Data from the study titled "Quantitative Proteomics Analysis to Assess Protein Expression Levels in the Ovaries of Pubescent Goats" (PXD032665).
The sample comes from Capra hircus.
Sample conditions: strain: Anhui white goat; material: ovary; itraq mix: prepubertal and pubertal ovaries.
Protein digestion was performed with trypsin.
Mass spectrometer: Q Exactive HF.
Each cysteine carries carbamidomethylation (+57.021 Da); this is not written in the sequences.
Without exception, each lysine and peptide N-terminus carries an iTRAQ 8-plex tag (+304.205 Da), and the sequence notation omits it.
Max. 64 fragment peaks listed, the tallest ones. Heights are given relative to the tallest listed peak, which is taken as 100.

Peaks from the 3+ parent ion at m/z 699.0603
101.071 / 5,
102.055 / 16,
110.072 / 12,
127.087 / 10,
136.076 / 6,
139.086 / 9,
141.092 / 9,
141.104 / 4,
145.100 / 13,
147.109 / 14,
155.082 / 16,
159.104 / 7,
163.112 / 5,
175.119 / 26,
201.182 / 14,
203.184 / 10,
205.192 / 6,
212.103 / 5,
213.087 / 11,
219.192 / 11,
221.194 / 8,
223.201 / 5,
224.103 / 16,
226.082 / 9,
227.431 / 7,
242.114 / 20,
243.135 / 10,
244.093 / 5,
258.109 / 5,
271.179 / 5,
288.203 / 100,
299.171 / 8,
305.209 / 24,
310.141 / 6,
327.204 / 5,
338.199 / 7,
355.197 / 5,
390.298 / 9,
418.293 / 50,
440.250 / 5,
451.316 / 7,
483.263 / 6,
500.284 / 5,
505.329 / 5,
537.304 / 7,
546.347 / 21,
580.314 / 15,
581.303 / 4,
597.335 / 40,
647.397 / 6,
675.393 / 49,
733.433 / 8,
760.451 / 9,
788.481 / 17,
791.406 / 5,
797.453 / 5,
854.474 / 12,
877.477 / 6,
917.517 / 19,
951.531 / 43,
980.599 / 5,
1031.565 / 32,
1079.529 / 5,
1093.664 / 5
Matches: {"IQELENLPGSLPPDLR": "99%"}
Calculated mass: 2094.1628 Da | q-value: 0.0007 | From protein: SWI/SNF related BAF chromatin remodeling complex subunit ATPase 2 (SMARCA2, A0A452G579) | Location: 340-355 | Observed mass: 2094.159 Da | Order not fixed by the main ion series: S10-L11, P13-D14
Peak annotations:
ion	m/z
y2	288.203
b1	418.293
b3	675.393
y9	951.531
y5	597.335
b6	1031.565
y1	175.119
b2	546.347
internal PGS	242.114
b5	917.517
b4	788.481
imm(E)	102.055
internal PG	155.082
internal PGS-H2O	224.103
y5-NH3	580.314
y8	854.474
internal PD	213.087
internal PG-CO	127.087
internal EL	243.135
a1	390.298
internal EN-H2O	226.082
y5 2+	299.171
y4-NH3	483.263
internal PPD	310.141
a3	647.397
internal QE	258.109
internal EN	244.093
y2-NH3	271.179
imm(Q)	101.071
internal LPGS	355.197
y4	500.284
y7	797.453